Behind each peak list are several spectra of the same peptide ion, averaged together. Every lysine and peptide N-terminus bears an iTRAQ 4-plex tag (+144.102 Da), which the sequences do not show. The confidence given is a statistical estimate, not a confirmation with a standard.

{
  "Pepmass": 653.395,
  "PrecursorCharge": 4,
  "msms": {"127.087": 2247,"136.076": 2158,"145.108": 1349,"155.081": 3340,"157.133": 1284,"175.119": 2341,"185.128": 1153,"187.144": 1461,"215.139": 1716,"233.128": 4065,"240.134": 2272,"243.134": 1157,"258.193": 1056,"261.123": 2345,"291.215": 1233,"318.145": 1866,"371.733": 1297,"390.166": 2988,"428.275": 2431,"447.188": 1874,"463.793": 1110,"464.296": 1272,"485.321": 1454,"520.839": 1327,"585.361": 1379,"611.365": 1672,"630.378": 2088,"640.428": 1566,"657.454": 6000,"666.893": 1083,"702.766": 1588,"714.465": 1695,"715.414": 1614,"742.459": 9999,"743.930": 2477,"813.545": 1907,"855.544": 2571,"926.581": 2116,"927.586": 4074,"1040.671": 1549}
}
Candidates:
* ILNSGLLAVVGPYEINGVPLKR - near certain, 99%
Modifications: only the fixed ones
Molecular formula: C115[13C]6H204N30[15N]2O31
Share of listed intensity explained: 85%
Residues whose order the peaks leave open: L2-N3, S4-L6, G17-V18, P19-K21
Fragment annotation: 742.459: b6, 657.454: y4, 927.586: y7, 233.128: internal PY-CO, 155.081: internal GP, 390.166: internal PYE, 855.544: b7, 743.930: y12++, 261.123: internal PY, 175.119: y1, 127.087: internal GP-CO, 136.076: immonium Y, 926.581: b8, 813.545: y6, 447.188: internal GPYE, 318.145: internal GPY, 215.139: internal EI-CO, 714.465: a6, 611.365: b5-H2O, 715.414: y11++, 640.428: y4-NH3, 1040.671: y8, 485.321: b3, 585.361: y9++, 145.108: intact tag, 520.839: y8++, 157.133: internal LA-CO, 464.296: y7++, 243.134: internal EI, 185.128: internal LA, 666.893: y10++, 258.193: b1

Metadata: organism=Plasmodium falciparum. Fragment ions were generated by HCD.